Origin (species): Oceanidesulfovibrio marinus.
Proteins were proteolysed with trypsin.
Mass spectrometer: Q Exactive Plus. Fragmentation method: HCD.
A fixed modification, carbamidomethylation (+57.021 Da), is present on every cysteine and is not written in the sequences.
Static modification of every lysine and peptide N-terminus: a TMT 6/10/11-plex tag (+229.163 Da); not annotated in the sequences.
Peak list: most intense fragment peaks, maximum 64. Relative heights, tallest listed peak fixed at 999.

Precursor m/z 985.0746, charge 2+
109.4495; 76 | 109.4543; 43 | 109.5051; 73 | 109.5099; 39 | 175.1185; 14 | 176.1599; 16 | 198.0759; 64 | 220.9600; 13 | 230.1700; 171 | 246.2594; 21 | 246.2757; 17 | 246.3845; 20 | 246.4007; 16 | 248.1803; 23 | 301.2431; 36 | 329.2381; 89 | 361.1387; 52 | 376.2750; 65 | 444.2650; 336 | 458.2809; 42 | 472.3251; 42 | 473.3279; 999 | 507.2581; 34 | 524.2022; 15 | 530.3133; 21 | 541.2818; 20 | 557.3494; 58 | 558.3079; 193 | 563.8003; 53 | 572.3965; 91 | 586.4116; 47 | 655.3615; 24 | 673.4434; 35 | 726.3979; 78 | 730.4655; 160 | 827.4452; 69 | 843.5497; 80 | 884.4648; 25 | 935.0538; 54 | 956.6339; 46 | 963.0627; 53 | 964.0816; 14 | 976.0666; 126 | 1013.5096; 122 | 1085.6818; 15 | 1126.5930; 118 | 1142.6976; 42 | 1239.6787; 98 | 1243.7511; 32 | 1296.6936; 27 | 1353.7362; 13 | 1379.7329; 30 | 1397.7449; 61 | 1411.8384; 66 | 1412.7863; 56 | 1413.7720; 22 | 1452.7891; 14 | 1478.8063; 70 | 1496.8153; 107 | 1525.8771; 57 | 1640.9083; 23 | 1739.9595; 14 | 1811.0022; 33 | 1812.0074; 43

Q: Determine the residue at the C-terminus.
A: K = lysine.

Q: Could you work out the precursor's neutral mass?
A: The expression (m/z − 1.00728) × 2 evaluates to 1968.135 Da.

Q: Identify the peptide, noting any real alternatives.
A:
1. VDNPATGEIIGTVPK	0.99

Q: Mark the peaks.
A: y2 473.3279, b2 444.2650, b3 558.3079, tag ion 230.1700, y5 730.4655, prec-18^2+ 976.0666, b8 1013.5096, b9 1126.5930, b13 1496.8153, b10 1239.6787, y3 572.3965, b1 329.2381, y6 843.5497, b5 726.3979, b13-18 1478.8063, b6 827.4452, y12 1411.8384, y1 376.2750, b12 1397.7449, y13 1525.8771, y7 956.6339, y9 1142.6976, a1 301.2431, y4 673.4434, y10 1243.7511, b12-18 1379.7329, b11 1296.6936, b7 884.4648, b4 655.3615, y14 1640.9083, a3 530.3133, b3-17 541.2818, y8 1085.6818

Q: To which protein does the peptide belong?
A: NAD-dependent succinate-semialdehyde dehydrogenase (E8L03_12725, A0ABX6NGP5), residues 30 to 44; number of other genes with the same peptide: 1.

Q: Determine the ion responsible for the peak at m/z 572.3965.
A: The peak at m/z 572.3965 comes from y3, that is, the last 3 residues (VPK), charge 1+.

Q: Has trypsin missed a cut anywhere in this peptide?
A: Missed sites: 0.